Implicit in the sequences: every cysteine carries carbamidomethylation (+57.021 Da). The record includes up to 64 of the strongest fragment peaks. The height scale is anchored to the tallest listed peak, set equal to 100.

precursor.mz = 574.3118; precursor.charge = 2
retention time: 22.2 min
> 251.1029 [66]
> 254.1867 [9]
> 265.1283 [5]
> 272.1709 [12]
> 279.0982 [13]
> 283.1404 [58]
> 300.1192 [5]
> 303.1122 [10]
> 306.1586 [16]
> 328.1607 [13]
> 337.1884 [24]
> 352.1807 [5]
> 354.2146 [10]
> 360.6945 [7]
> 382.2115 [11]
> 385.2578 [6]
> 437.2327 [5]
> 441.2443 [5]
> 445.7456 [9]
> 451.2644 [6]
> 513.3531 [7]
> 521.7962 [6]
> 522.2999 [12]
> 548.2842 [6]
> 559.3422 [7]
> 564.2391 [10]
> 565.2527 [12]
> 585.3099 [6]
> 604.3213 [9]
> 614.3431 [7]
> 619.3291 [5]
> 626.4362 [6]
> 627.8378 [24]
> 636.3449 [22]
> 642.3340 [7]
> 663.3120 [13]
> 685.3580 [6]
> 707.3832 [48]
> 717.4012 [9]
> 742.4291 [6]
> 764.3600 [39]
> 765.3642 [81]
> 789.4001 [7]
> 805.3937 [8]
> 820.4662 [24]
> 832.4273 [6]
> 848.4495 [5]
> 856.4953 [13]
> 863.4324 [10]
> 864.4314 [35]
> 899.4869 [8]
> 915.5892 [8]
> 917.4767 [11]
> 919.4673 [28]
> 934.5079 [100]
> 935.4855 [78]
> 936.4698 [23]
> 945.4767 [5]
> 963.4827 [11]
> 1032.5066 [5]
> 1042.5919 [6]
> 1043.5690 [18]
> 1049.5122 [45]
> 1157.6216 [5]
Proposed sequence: NVNLANALYR, 99%
Elemental formula: C50H82N16O15
Theoretical neutral mass: 1146.6146 Da
Mass error: -4.8 ppm
Explained intensity: 22%
Bond coverage: 6 of 9
Protein match: Flagellar biosynthesis protein FlhB (BHS09_11765, A0A4Y6CD05)
Taxon: Myxococcus xanthus
Neutral mass: 1146.609 Da
Marked peaks:
451.2644: y3
522.2999: y4
636.3449: y5
707.3832: y6
820.4662: y7
934.5079: y8
328.1607: b3
441.2443: b4
917.4767: y8-NH3

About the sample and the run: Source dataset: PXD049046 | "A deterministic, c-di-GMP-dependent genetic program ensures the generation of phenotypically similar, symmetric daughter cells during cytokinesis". Organism: Myxococcus xanthus. Sample conditions: material: cells; treatment: biotin 100 µM and cephalexin 35 µg/ml; time: 4 h; medium: 1% CTT liquid medium; extract: streptavidin enrichment of biotinylated proteins, on-bead tryptic digest. Protease for the digest: trypsin. The mass spectrometer used was Orbitrap Exploris 480, with HCD as the fragmentation method.